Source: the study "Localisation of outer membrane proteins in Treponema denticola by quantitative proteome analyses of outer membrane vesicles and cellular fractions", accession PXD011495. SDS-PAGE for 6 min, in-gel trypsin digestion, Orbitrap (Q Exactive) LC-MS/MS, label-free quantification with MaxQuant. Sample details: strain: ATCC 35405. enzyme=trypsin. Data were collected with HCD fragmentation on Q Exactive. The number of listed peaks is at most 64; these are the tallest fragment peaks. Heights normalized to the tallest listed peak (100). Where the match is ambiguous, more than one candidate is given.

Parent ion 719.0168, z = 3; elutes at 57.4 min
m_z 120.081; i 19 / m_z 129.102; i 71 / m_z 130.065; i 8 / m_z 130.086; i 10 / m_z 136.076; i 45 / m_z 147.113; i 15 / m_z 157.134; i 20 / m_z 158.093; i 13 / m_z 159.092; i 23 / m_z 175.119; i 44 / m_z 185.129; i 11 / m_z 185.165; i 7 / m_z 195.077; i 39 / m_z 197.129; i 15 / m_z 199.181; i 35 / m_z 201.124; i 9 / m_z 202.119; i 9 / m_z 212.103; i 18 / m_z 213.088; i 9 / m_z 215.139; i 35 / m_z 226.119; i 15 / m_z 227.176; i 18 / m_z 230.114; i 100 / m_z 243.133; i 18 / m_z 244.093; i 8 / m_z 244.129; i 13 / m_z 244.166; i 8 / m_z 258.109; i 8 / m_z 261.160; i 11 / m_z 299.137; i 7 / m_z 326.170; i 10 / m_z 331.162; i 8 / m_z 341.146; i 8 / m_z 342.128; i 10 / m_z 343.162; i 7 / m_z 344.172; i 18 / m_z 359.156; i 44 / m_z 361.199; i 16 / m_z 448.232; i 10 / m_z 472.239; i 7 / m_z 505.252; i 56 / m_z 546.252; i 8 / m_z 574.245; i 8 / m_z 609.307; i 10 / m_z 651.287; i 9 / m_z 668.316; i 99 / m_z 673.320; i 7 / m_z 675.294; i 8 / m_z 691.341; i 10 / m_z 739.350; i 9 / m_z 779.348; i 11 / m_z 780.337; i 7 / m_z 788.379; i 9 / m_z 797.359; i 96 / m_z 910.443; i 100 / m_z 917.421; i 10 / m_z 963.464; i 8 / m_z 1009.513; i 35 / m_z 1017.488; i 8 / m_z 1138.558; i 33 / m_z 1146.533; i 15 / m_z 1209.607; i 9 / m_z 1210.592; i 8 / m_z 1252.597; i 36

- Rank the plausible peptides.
  TQELTSDKNEVIEYGSWR
ID confidence: 0.99
Competing matches: none

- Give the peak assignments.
  imm. Y 136.076, y1-NH3 158.093, imm. W 159.092, y1 175.119, LT-H2O internal 197.129, a2 202.119, b2-H2O 212.103, b2-NH3 213.088, LT internal 215.139, b2 230.114, EL internal 243.133, NE internal 244.093, DK internal 244.129, QE internal 258.109, a3 331.162, b3-H2O 341.146, b3-NH3 342.128, NEV internal 343.162, y2-NH3 344.172, b3 359.156, y2 361.199, y3 448.232, b4 472.239, y4 505.252, y5-NH3 651.287, y5 668.316, y6-H2O 779.348, y6-NH3 780.337, y6 797.359, y7 910.443, y16++ 963.464, y8 1009.513, b9 1017.488, y9 1138.558, b10 1146.533, y10 1252.597

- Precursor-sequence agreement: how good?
  Computed m/z 719.0149, giving +2.6 ppm error.